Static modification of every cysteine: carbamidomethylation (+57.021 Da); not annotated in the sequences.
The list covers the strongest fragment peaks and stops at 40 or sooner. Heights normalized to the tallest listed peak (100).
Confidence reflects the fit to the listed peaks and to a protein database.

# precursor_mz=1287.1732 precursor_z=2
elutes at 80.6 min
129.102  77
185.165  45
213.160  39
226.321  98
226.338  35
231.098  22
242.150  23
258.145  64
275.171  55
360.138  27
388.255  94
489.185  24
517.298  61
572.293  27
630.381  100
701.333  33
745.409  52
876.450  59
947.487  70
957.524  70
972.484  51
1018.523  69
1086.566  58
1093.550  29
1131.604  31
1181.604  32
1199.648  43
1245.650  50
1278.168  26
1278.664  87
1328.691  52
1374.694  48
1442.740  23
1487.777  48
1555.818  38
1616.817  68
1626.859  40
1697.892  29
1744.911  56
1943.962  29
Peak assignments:
275.171  y(2)
388.255  y(3)
517.298  y(4)
630.381  y(5)
745.409  y(6)
876.450  y(7)
947.487  y(8)
1018.523  y(9)
1131.604  y(10)
1245.650  y(11)
1374.694  y(12)
1487.777  y(13)
1616.817  y(14)
1744.911  y(15)
213.160  b(2)
572.293  b(5)
701.333  b(6)
957.524  b(8)
1086.566  b(9)
1199.648  b(10)
1328.691  b(11)
1442.740  b(12)
1555.818  b(13)
1626.859  b(14)
1697.892  b(15)
1943.962  b(17)
972.484  b(17)++
1093.550  b(19)++
129.102  y(1)-H2O
258.145  y(2)-NH3
185.165  a(2)
1278.168  precursor-H2O++
1278.664  precursor-NH3++
231.098  int(TE)
242.150  int(LQ)
360.138  int(TEE)
489.185  int(TEEE)
Possible sequences:
#1 VLTEEEKKELENLAAMDLELQK (99%)
Modifications: none | Chemical formula: C111H189N27O40S | Error: +0.5 ppm | Matched intensity: 92% | Bond coverage: 17 of 21 | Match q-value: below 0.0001 | From protein: Secretogranin-1 (Chgb, O35314) | Species: Rattus norvegicus | Residues the ladder does not order: V1-L2, T3-E5, Q21-K22

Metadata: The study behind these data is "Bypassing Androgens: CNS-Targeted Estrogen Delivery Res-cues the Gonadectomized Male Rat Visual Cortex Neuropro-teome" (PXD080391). The sample was taken from Rattus norvegicus. Experimental condition: strain: Brown Norway; material: visual cortex; treatment: orchiectomy. For digestion, trypsin was used. Spectra were acquired on Orbitrap Exploris 480.